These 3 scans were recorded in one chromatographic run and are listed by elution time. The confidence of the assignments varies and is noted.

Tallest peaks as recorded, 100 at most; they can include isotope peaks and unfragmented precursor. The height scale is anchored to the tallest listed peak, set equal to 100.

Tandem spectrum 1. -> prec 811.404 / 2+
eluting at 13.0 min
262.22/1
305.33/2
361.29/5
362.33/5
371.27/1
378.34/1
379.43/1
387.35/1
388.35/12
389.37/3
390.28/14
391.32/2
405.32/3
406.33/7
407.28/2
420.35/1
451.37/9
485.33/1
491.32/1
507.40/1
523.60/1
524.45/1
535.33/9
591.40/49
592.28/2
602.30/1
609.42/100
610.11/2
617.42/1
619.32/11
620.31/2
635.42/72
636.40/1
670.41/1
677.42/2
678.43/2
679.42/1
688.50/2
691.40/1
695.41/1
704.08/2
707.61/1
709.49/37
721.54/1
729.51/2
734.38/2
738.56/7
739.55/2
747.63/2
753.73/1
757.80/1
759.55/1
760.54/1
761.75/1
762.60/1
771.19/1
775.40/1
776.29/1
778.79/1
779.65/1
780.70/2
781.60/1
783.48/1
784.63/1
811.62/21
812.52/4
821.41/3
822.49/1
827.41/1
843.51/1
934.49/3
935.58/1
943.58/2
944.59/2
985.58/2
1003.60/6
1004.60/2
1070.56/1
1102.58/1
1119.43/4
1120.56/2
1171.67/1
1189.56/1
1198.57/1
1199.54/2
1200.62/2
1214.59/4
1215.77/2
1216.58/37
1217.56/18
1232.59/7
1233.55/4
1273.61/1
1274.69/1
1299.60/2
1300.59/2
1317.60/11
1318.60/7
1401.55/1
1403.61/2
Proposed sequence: (+304.21)-TPGQLSDNN(+0.98)SRQ (95%)
Backbone bonds with an ion: 7 of 11
Order taken from the database: G3-Q4, S6-D7, N8-N9, S10-R11
Ions assigned: {"390.28": "y3", "391.32": "y3 iso1", "406.33": "b1", "407.28": "b1 iso1", "619.32": "y5", "620.31": "y5 iso1", "738.56": "b11^2", "821.41": "y7", "822.49": "y7 iso1", "934.49": "y8", "935.58": "y8 iso1", "985.58": "b7-H2O", "1003.60": "b7", "1004.60": "b7 iso1", "1119.43": "y10", "1120.56": "y10 iso1", "1199.54": "y11-NH3", "1200.62": "y11-NH3 iso1", "1214.59": "b9-H2O", "1216.58": "y11", "1217.56": "y11 iso1", "1232.59": "b9", "1233.55": "b9 iso1"}

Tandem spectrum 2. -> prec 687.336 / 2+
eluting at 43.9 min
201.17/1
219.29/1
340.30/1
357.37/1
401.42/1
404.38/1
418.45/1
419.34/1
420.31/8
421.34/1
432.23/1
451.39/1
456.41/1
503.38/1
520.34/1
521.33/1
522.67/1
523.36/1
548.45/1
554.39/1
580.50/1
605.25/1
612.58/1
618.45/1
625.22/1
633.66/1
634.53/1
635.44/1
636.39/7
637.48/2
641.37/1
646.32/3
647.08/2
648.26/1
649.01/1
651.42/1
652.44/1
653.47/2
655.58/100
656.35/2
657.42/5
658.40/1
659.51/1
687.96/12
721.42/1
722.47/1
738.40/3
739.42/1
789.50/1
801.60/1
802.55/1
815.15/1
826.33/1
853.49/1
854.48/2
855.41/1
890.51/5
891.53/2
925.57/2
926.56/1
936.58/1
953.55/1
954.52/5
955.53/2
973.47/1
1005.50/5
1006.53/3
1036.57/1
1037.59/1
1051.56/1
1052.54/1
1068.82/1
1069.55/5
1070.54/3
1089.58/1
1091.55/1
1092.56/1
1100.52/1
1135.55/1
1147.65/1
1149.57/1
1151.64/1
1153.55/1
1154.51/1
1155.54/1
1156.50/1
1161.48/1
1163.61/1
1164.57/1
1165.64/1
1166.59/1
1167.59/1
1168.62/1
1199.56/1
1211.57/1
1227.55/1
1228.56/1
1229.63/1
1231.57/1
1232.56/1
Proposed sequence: (+304.21)-DTDW(+31.99)VM(+15.99)VR (40%)
Ions assigned: {"420.31": "b1", "636.39": "b3", "637.48": "b3 iso1", "738.40": "y5", "739.42": "y5 iso1", "954.52": "y7", "955.53": "y7 iso1"}

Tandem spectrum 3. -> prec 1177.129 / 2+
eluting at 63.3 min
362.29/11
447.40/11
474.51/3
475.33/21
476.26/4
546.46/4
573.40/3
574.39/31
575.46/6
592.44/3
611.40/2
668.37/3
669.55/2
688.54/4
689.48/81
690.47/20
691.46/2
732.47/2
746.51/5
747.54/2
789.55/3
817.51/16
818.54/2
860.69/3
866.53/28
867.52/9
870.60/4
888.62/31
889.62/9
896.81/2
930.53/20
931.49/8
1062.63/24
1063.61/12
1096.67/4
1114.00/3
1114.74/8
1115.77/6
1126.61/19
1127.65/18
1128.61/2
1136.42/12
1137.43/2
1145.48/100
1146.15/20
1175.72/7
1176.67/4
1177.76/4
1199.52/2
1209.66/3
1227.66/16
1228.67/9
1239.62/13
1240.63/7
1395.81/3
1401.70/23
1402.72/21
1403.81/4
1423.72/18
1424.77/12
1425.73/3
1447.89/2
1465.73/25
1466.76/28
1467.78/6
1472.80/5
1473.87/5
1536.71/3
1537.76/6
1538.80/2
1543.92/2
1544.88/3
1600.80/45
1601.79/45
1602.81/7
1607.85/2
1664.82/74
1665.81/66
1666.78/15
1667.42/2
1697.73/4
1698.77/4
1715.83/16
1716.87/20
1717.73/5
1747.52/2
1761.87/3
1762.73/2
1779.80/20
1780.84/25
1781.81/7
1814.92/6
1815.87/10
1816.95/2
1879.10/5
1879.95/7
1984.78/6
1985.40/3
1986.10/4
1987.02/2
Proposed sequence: (+304.21)-GIVN(+0.98)GAAPELPVPTGGPM(+15.99)AGAR (80%); alternatively (+304.21)-GIVN(+0.98)GAAPELPVPTGGP(+15.99)MAGAR (15%)
Same sequence; the site is what is uncertain.
Ions assigned (top candidate): {"362.29": "b1", "447.40": "a2", "475.33": "b2", "476.26": "b2 iso1", "546.46": "a3", "574.39": "b3", "575.46": "b3 iso1", "689.48": "b4", "690.47": "b4 iso1", "732.47": "y8", "746.51": "b5", "747.54": "b5 iso1", "789.55": "a6", "817.51": "b6", "818.54": "b6 iso1", "870.60": "b7-H2O", "888.62": "b7", "889.62": "b7 iso1", "930.53": "y10", "931.49": "y10 iso1", "1096.67": "b9-H2O", "1114.74": "b9", "1115.77": "b9 iso1", "1126.61": "y12", "1209.66": "b10-H2O", "1227.66": "b10", "1228.67": "b10 iso1", "1239.62": "y13", "1240.63": "y13 iso1", "1395.81": "a12", "1423.72": "b12", "1424.77": "b12 iso1", "1447.89": "y15-H2O", "1465.73": "y15", "1536.71": "y16", "1607.85": "y17", "1664.82": "y18", "1665.81": "y18 iso1", "1761.87": "y19-H2O", "1762.73": "y19-H2O iso1", "1779.80": "y19", "1780.84": "y19 iso1", "1814.92": "b17-H2O"}

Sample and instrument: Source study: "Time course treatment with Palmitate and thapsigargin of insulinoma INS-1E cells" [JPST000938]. The sample under study is from Rattus rattus. Proteins digested, iTRAQ 8-plex labelled, pooled, fractionated by liquid chromatography (fractions each run separately), analysed by LC-MS/MS on LTQ Orbitrap Velos. Sample details: material: INS-1E insulinoma cells; strain: INS-1E. Digest: trypsin. Mass spectrometer LTQ Orbitrap Velos, fragmentation CID. Fragment tolerance: 0.5 m/z.